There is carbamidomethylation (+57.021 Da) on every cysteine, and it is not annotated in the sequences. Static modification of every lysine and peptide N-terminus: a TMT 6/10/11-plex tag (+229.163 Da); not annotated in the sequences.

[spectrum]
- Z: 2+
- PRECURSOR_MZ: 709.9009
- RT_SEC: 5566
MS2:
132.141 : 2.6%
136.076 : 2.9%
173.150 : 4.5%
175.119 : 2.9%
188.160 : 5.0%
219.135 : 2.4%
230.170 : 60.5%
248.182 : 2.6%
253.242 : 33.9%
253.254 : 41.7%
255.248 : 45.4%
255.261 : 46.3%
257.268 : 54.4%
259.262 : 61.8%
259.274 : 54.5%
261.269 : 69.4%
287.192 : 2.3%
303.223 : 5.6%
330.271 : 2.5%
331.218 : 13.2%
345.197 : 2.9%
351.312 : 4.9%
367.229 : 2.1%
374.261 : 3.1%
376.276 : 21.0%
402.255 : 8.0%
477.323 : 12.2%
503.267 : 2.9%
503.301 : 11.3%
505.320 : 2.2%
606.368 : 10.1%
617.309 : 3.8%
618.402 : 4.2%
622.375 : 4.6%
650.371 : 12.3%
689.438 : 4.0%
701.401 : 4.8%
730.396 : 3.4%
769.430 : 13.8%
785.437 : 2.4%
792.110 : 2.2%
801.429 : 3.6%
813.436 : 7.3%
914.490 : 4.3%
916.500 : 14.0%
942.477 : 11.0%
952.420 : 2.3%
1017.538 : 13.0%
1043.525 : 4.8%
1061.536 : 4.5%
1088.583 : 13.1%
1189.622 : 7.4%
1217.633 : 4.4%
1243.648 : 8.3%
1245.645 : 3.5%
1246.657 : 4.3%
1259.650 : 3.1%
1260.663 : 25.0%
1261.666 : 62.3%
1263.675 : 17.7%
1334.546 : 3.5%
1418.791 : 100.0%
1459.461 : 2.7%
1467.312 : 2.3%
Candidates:
* TATFYETK (confidence 0.99)
Mods: only the fixed ones | Intensity explained: 35% | Bonds covered: 7 of 7 | Protein: Kynurenine/alpha-aminoadipate aminotransferase, mitochondrial (MGAL_10B065152, A0A8B6CGY1) | Protein positions: 332-339
Peaks accounted for: 376.276 [y1], 477.323 [y2], 606.368 [y3], 769.430 [y4], 916.500 [y5], 1017.538 [y6], 1088.583 [y7], 331.218 [b1], 402.255 [b2], 503.301 [b3], 650.371 [b4], 813.436 [b5], 942.477 [b6], 1043.525 [b7], 303.223 [a1], 374.261 [a2], 622.375 [a4], 785.437 [a5], 1418.791 [precursor], 136.076 [Y immonium], 230.170 [intact tag]

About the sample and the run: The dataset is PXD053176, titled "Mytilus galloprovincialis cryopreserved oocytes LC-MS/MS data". Sample from Mytilus galloprovincialis. Experimental condition: material: oocytes; multiplexed conditions: seawater control, DMSO 1.5 M, ethylene glycol 1.5 M, each cryoprotectant with flash freezing or monitored slow freezing; fraction: 4. The proteins were cleaved with trypsin. Run on LTQ Orbitrap Elite.